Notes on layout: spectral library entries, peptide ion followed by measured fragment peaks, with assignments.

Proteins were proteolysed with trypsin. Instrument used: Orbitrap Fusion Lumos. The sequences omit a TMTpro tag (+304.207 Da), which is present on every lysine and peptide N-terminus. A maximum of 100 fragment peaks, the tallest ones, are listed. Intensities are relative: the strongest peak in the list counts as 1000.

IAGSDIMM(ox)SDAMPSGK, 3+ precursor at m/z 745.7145
[1412.670, 25] "b11",
[1349.672, 17] "b11-CH4SO iso1",
[1348.664, 13] "b11-CH4SO",
[1342.621, 12],
[1341.637, 25] "b10",
[1335.759, 16],
[1330.729, 11],
[1297.708, 11],
[1277.634, 27] "b10-CH4SO",
[1143.685, 11],
[1139.568, 17] "b8",
[1096.571, 15] "y8",
[1066.546, 12],
[1008.533, 108],
[992.537, 198] "b7",
[986.546, 23],
[974.531, 15] "b7-H2O",
[964.547, 18] "a7",
[944.535, 20],
[922.514, 29],
[894.501, 33] "y6",
[886.999, 31],
[861.498, 539] "b6",
[846.461, 142],
[833.501, 33] "a6",
[829.479, 26],
[823.467, 70] "y5",
[789.440, 56],
[778.960, 16],
[748.415, 676] "b5",
[747.413, 20],
[729.426, 44],
[692.425, 1000] "y4",
[676.357, 215],
[674.414, 33] "y4-H2O",
[653.376, 35],
[639.321, 36],
[633.388, 60] "b4",
[605.354, 34],
[595.373, 311] "y3",
[570.293, 32],
[547.314, 65],
[546.355, 45] "b3",
[508.340, 224] "y2",
[504.771, 122],
[496.773, 61],
[489.335, 73] "b2",
[481.141, 95] "int(MM(ox)SD)",
[463.130, 45],
[451.319, 118] "y1",
[431.253, 185],
[423.735, 29],
[421.137, 29] "int(M(ox)SDA)",
[418.298, 157] "b1",
[390.301, 35] "a1",
[388.288, 25],
[374.712, 48],
[365.705, 21],
[350.101, 54] "int(M(ox)SD)",
[346.716, 217] "y4++",
[334.106, 30],
[323.224, 61],
[305.213, 55] "tag ion",
[288.202, 20],
[279.082, 65] "int(MM(ox))",
[274.103, 22] "int(SDA)",
[235.074, 42] "int(M(ox)S)",
[230.170, 42],
[226.825, 145],
[226.810, 23],
[221.091, 21],
[217.063, 16] "int(M(ox)S-H2O)",
[203.084, 14] "int(AM)"
Estimated probability: 90%
Other possibilities: IAGSDIM(ox)MSDAMPSGK (prob. 10%)

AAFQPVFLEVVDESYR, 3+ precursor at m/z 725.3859
[1820.461, 76],
[1257.611, 109] "y10 iso1",
[1256.615, 107] "y10",
[1109.547, 110] "y9",
[1017.166, 61],
[996.459, 100] "y8",
[868.543, 71],
[867.421, 99] "y7",
[768.354, 181] "y6",
[745.446, 110],
[722.415, 551] "b4",
[694.419, 80] "a4",
[671.292, 71],
[669.279, 307] "y5",
[621.424, 74],
[611.380, 76],
[594.358, 287] "b3",
[554.255, 290] "y4",
[548.247, 65],
[535.409, 60],
[508.342, 99],
[506.395, 64],
[479.224, 65],
[477.092, 100],
[459.771, 90],
[447.289, 311] "b2",
[425.212, 84] "y3",
[410.237, 136],
[407.207, 72] "y3-H2O",
[390.178, 72],
[368.675, 60],
[297.684, 70],
[243.412, 75],
[226.827, 1000],
[226.811, 259],
[197.128, 76] "int(PV)",
[175.119, 67] "y1",
[173.241, 64],
[169.133, 160] "int(PV-CO)",
[120.081, 157] "F immonium",
[119.274, 75]
Estimated probability: 99%

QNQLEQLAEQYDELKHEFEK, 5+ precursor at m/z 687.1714
[3337.703, 20],
[2981.831, 61],
[2119.073, 20],
[1789.933, 17],
[1627.874, 22],
[1579.778, 27],
[1464.747, 24],
[1281.662, 37],
[1245.631, 49],
[1245.134, 28],
[1236.624, 46],
[1235.635, 37],
[1226.607, 29],
[1210.629, 34],
[1194.639, 46],
[1172.602, 61],
[1171.598, 56],
[1137.599, 93] "y13++",
[1116.587, 56],
[1102.080, 76] "y12++",
[1060.038, 87],
[1059.037, 73],
[1045.560, 112] "b6",
[1038.061, 79],
[1029.047, 56] "y11-NH3++",
[993.532, 259] "y5",
[974.031, 188] "y10++ iso1",
[973.528, 143] "y10++",
[964.996, 63],
[951.489, 59] "b18+++",
[917.501, 243] "b5",
[915.459, 89],
[891.998, 134] "y9++",
[882.463, 124],
[858.919, 98],
[856.473, 252] "y4",
[839.448, 155] "y4-NH3",
[833.444, 183],
[796.429, 217] "y14+++",
[788.457, 271] "b4",
[759.068, 720] "y13+++ iso1",
[758.734, 416] "y13+++",
[735.390, 292],
[727.431, 396] "y3",
[713.421, 203] "y6++",
[692.376, 120] "y11+++ iso1",
[692.041, 83] "y11+++",
[675.374, 1000] "b3",
[658.350, 87] "b3-NH3",
[649.351, 98] "y10+++",
[647.380, 144] "a3",
[595.336, 51] "y9+++ iso1",
[595.003, 37] "y9+++",
[580.367, 143] "y2",
[579.826, 70],
[564.345, 95],
[556.659, 58] "y8+++",
[547.315, 392] "b2",
[497.270, 151] "y5++",
[459.254, 112],
[451.320, 217] "y1",
[450.739, 62],
[442.227, 75] "int(EQLA)",
[433.273, 725] "b1",
[424.216, 63],
[418.299, 45],
[394.733, 243],
[388.287, 147],
[372.222, 209],
[363.709, 206],
[353.182, 102],
[338.191, 523],
[329.677, 148],
[321.164, 96],
[305.214, 311] "tag ion",
[282.675, 396],
[274.161, 367],
[265.649, 76],
[258.108, 157] "int(EQ)",
[243.133, 82] "int(LE)",
[240.097, 171] "int(EQ-H2O)",
[226.828, 181],
[226.082, 148]
Estimated probability: 99%

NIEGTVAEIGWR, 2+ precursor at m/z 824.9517
[1522.782, 95],
[1519.774, 47],
[1493.777, 1000],
[1491.767, 698],
[1488.756, 525],
[1487.759, 416],
[1476.760, 117],
[1419.729, 134],
[1344.683, 94],
[1288.702, 77] "b10",
[1231.676, 75] "b9",
[1230.652, 170] "y11",
[1118.595, 190] "b8",
[1117.566, 129] "y10",
[1099.556, 35] "y10-H2O",
[1063.435, 32],
[999.144, 35],
[989.556, 101] "b7",
[988.518, 295] "y9",
[918.519, 93] "b6",
[830.449, 34] "y7",
[819.454, 125] "b5",
[816.437, 170] "parent-NH3++",
[815.943, 80] "parent-H2O++",
[801.444, 59] "b5-H2O",
[797.393, 28],
[745.379, 47],
[731.382, 58] "y6",
[661.384, 124] "b3",
[532.340, 90] "b2",
[531.302, 280] "y4",
[514.276, 50] "y4-NH3",
[504.345, 45] "a2",
[459.761, 37],
[451.317, 42],
[450.759, 83],
[420.241, 34],
[419.257, 209] "b1",
[418.219, 45] "y3",
[410.230, 49],
[401.225, 40],
[401.193, 60] "y3-NH3",
[361.196, 40] "y2",
[344.171, 35] "y2-NH3",
[305.214, 51] "tag ion",
[244.108, 64],
[243.402, 28],
[230.170, 45],
[226.829, 240],
[226.813, 139]
Estimated probability: 99%